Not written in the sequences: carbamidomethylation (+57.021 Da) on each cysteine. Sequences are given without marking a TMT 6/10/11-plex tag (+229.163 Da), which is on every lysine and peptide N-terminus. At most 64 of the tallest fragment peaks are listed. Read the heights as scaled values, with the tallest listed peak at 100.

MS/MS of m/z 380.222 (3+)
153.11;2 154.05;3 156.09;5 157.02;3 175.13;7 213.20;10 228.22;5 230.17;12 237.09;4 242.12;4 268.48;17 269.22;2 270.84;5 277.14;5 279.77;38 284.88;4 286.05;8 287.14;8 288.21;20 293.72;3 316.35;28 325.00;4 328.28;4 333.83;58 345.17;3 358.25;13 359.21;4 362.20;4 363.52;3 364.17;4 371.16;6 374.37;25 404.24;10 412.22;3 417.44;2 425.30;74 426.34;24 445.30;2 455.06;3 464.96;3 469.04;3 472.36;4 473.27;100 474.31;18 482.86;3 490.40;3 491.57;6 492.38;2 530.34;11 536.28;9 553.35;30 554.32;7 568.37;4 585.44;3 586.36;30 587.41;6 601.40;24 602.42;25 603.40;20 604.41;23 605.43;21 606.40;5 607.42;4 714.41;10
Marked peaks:
* 175.13 = y1
* 288.21 = y2
* 425.30 = y3
* 213.20 = y3 2+
* 553.35 = y4
* 277.14 = y4 2+
* 333.83 = y5 2+
* 358.25 = b1
* 473.27 = b2
* 586.36 = b3
* 714.41 = b4
* 482.86 = b6 2+
* 536.28 = y4-NH3
* 568.37 = b3-H2O
* 445.30 = a2
* 374.37 = p-H2O 3+
* 359.21 = b1 isotope
* 474.31 = b2 isotope
* 554.32 = y4 isotope
* 587.41 = b3 isotope
Proposed peptide: QDIQHLR
Confidence in the match: confident, 99%
PTMs: only the fixed ones
Formula: C46[13C]4H84N15[15N]O14
Matched intensity: 54%
Bonds covered: 6 of 6
Protein's organism: Mus musculus
Residues whose order the peaks leave open: none

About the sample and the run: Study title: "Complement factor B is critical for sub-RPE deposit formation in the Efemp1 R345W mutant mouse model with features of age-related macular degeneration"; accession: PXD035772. Organism: Mus musculus. Digestion of the proteins employed trypsin. The instrument was Orbitrap Fusion Lumos, and the fragmentation method was CID. Low-resolution MS/MS; allow 0.5 m/z on fragment masses.